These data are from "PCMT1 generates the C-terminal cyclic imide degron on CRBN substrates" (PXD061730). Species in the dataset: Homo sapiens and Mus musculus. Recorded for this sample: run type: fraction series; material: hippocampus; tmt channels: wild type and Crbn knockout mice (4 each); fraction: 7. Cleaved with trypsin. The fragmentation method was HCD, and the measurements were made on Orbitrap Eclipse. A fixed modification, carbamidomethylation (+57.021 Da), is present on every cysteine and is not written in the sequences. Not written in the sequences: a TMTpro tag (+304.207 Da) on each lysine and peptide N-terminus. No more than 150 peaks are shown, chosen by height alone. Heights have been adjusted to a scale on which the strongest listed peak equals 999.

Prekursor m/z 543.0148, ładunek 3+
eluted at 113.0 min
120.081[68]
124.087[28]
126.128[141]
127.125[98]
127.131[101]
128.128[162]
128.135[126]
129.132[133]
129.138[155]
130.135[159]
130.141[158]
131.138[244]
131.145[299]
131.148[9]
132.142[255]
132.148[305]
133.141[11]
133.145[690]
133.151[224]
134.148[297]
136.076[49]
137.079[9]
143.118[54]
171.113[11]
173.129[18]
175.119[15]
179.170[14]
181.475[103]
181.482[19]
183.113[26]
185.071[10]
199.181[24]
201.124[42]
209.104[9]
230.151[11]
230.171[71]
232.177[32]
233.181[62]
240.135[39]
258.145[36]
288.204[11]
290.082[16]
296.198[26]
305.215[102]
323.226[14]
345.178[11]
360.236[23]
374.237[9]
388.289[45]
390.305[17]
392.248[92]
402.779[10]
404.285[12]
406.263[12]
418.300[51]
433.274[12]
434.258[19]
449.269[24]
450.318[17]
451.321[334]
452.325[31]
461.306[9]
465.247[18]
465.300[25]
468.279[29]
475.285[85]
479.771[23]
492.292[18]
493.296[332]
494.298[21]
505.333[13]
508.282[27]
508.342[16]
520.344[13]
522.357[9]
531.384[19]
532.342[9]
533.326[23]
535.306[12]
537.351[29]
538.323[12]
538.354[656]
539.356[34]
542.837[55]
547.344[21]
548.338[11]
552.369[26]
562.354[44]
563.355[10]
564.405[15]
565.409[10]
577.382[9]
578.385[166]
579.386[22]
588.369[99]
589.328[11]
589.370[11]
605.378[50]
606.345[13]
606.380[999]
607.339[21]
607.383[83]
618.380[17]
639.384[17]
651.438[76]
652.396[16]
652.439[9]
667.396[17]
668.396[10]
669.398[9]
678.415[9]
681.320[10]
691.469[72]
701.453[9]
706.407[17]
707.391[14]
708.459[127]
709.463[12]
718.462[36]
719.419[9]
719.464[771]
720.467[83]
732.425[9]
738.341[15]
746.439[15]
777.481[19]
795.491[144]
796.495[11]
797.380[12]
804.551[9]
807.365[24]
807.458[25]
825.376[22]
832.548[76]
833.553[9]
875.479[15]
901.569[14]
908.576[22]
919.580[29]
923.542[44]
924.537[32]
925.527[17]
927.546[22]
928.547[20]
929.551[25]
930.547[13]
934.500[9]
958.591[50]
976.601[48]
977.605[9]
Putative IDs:
1) STIIISGISK | 99%
Mods: only the fixed ones
Elemental formula: C61[13C]14H133N13[15N]4O21
Intensity explained: 82%
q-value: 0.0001
Neutral mass: 1626.023 Da
Residues the ladder does not order: none
Peak annotations:
- tag reporter, 126.128
- tag reporter, 127.125
- tag reporter, 127.131
- tag reporter, 128.128
- tag reporter, 128.135
- tag reporter, 129.132
- tag reporter, 129.138
- tag reporter, 130.135
- tag reporter, 130.141
- tag reporter, 131.138
- tag reporter, 131.145
- tag reporter, 131.148
- tag reporter, 132.142
- tag reporter, 132.148
- tag reporter, 133.141
- tag reporter, 133.145
- tag reporter, 133.151
- tag reporter, 134.148
- int GI-CO, 143.118
- int GI, 171.113
- int IS-CO, 173.129
- int IS-H2O, 183.113
- int IS, 201.124
- int ISG-H2O, 240.135
- int ISG, 258.145
- intact tag, 305.215
- int SGIS, 345.178
- b1, 392.248
- y1, 451.321
- y1 isotope, 452.325
- a2, 465.300
- b2-H2O, 475.285
- b2, 493.296
- b2 isotope, 494.298
- y2-H2O, 520.344
- y2, 538.354
- y2 isotope, 539.356
- a3, 578.385
- a3 isotope, 579.386
- b3-H2O, 588.369
- b3-H2O isotope, 589.370
- b3, 606.380
- b3 isotope, 607.383
- y3, 651.438
- y3 isotope, 652.439
- a4, 691.469
- b4-H2O, 701.453
- y4, 708.459
- y4 isotope, 709.463
- b4, 719.464
- b4 isotope, 720.467
- y5-H2O, 777.481
- y5, 795.491
- y5 isotope, 796.495
- a5, 804.551
- b5, 832.548
- b5 isotope, 833.553
- b6-H2O, 901.569
- y6, 908.576
- b6, 919.580
- b7-H2O, 958.591
- b7, 976.601
- b7 isotope, 977.605